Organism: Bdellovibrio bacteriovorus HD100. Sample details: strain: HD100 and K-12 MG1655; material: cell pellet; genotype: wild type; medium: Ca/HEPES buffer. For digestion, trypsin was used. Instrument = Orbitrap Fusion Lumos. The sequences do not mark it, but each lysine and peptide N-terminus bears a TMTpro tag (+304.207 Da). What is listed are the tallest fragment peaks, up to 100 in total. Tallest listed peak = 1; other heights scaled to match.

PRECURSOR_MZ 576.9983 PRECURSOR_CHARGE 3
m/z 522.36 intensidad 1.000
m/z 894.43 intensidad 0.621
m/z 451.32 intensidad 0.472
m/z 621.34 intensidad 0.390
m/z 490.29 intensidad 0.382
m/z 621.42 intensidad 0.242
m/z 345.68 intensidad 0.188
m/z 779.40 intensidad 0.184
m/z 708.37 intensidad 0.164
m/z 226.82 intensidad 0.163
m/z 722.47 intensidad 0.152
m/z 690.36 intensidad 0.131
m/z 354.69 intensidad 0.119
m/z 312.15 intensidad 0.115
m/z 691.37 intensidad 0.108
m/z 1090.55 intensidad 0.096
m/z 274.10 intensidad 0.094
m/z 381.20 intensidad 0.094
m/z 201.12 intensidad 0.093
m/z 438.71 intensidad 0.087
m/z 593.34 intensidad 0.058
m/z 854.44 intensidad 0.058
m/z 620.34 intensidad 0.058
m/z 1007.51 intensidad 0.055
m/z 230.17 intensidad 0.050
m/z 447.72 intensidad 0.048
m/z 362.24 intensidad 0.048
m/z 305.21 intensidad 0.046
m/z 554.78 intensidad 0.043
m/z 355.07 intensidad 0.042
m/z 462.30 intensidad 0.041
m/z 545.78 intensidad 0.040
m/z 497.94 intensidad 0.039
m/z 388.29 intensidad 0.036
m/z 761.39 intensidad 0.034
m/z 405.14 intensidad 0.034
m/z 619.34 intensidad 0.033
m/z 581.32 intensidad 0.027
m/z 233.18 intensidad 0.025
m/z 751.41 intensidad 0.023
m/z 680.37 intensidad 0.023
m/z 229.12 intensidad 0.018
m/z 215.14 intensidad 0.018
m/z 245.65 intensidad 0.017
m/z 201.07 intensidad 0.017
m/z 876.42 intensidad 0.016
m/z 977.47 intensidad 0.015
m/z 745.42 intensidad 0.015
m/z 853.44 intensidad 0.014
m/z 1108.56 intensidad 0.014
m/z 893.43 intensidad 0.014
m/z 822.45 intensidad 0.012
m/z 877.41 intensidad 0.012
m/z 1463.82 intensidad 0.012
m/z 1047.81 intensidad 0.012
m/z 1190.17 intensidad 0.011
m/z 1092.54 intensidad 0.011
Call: GQMSADLTVAK (99%)
Elemental formula: C62[13C]14H131N15[15N]4O23S
Bond coverage: 10 of 10
Protein: Uncharacterized protein (Bd2533, Q6MK77)
Location: 137-147
Taxon: Bdellovibrio bacteriovorus
Measured neutral mass: 1727.973 Da
Peak identities:
522.36  y2
894.43  b6
451.32  y1
621.34  b3
490.29  b2
621.42  y3
779.40  b5
708.37  b4
722.47  y4
690.36  b4-18
1090.55  b8-18
274.10  internal SAD
201.12  internal TV
593.34  a3
1007.51  b7
362.24  b1
305.21  intact tag
462.30  a2
761.39  b5-18
405.14  internal MSAD
751.41  a5
680.37  a4
229.12  internal DL
215.14  internal LT
876.42  b6-18
1108.56  b8